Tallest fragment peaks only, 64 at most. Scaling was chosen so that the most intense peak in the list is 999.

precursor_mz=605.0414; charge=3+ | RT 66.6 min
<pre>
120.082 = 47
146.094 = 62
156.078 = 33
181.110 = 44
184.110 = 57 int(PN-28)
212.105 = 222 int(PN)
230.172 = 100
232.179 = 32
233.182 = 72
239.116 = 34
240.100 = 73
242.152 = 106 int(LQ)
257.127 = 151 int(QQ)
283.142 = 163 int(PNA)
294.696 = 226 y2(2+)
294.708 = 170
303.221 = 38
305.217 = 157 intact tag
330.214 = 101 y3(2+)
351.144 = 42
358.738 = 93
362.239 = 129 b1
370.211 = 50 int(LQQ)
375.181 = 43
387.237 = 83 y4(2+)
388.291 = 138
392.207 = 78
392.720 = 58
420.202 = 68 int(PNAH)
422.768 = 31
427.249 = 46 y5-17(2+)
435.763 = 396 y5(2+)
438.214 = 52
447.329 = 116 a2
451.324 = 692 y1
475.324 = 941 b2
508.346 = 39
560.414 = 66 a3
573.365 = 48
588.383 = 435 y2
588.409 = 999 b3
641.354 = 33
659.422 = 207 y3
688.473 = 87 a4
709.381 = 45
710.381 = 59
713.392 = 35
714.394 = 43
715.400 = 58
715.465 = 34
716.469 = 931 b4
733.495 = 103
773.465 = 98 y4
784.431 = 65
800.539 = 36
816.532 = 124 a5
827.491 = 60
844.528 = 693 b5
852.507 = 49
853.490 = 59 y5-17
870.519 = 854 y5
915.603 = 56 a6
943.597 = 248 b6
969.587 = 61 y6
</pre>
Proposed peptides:
#1 (tmtpro)-GLLQQVPNAHK(tmtpro), very high, 99%
PTMs: a TMTpro tag on the N-terminus and a TMTpro tag on K11 | Precursor error: +8.6 ppm | Backbone bonds with an ion: 10 of 10 | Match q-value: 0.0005 | From protein: Kinesin-like protein KIF21A (Kif21a, Q9QXL2) | Observed mass: 1812.102 Da | Stretches of unproven order: none

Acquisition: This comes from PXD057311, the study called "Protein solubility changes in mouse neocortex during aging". Sample organism: Mus musculus. Neocortex tissue fractions run on short gels, in-gel trypsin digestion, TMT 18-plex labelling, pooling, basic pH reverse phase fractionation, nano C18 LC-MS/MS (90 min gradient) in data-dependent HCD mode on an Orbitrap. Experimental condition: run type: fraction series; material: neocortex; fraction: basic pH fraction 20. Peptides were produced with trypsin as the protease. Run on Orbitrap Exploris 480, fragmented with HCD.